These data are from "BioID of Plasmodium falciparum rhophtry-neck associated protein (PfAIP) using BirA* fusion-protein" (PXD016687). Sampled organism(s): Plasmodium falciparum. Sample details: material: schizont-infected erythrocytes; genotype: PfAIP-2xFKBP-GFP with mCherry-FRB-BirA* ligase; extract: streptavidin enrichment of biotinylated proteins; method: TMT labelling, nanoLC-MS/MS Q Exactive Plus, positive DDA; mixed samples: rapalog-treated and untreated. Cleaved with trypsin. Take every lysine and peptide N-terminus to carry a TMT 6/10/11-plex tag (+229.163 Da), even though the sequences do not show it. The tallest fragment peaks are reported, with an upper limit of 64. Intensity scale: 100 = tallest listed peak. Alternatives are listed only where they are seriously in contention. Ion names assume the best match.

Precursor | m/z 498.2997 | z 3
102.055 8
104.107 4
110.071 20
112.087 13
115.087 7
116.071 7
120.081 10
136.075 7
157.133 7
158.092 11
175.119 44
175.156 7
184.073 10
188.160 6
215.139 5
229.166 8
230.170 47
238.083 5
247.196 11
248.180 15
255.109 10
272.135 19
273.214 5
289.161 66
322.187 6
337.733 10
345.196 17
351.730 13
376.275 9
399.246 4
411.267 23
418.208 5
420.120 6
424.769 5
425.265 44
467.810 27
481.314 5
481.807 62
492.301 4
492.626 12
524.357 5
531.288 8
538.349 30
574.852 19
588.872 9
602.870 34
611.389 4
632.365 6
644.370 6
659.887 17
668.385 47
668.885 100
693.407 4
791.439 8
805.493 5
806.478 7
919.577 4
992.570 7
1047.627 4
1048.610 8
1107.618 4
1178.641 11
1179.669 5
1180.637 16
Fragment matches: 102.055 E immonium | 112.087 R-17 immonium | 120.081 F immonium | 158.092 y1-17 | 175.119 y1 | 230.170 whole tag | 272.135 y2-17 | 289.161 y2 | 345.196 b1 | 351.730 b2(2+) | 418.208 y3 | 425.265 b3(2+) | 481.807 b4(2+) | 492.301 p-18(3+) | 492.626 p-17(3+) | 531.288 y4 | 538.349 b5(2+) | 574.852 y7(2+) | 602.870 b6(2+) | 644.370 y5 | 659.887 b7(2+) | 791.439 y6
Possible sequences:
  DKFIIENR (prob. 90%)
  DKFLLENR (prob. 5%)
PTMs: only the fixed ones
Calculated mass: 1491.8815 Da
Backbone bonds with an ion: 7 of 7
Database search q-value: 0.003
Measured neutral mass: 1491.877 Da
Residues the ladder does not order: none